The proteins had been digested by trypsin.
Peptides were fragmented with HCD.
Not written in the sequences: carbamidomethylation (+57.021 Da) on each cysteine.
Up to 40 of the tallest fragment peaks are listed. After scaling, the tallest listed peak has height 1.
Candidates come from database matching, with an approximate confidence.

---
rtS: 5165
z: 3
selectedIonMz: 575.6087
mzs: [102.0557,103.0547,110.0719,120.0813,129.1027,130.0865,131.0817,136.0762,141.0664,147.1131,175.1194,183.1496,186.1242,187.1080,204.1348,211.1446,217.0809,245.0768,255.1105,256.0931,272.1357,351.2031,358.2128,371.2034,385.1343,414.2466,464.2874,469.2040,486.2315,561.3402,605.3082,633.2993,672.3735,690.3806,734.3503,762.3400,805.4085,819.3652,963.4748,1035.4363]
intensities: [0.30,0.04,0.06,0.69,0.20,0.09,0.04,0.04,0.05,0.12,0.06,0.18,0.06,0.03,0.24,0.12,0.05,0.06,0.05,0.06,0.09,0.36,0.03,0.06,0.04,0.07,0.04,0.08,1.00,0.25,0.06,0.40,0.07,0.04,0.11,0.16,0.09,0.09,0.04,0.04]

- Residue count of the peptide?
  Peptide length = 15 residues.

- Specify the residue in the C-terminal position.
  Lysine, symbol K.

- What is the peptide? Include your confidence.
  RDVDFEGTDEPIFGK (99%)

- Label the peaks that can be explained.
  [(102.06, "Imm-E"), (120.08, "Imm-F"), (129.10, "y1-H2O"), (130.09, "y1-NH3"), (147.11, "y1"), (183.15, "PI-CO internal"), (186.12, "y2-H2O"), (187.11, "y2-NH3"), (204.13, "y2"), (211.14, "PI internal"), (217.08, "TD internal"), (245.08, "DE internal"), (255.11, "b2-NH3"), (272.14, "b2"), (351.20, "y3"), (358.21, "PIF internal"), (371.20, "b3"), (464.29, "y4"), (469.20, "b4-NH3"), (486.23, "b4"), (561.34, "y5"), (605.31, "a5"), (633.30, "b5"), (672.37, "y6-H2O"), (690.38, "y6"), (734.35, "a6"), (762.34, "b6"), (805.41, "y7"), (819.37, "b7"), (963.47, "y9"), (1035.44, "b9")]

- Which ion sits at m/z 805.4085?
  The m/z 805.4085 peak is y7, meaning the last 7 residues (DEPIFGK), charge 1+.

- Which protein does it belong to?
  Exosome RNA helicase MTR4 (MTREX, P42285), residues 64 to 78.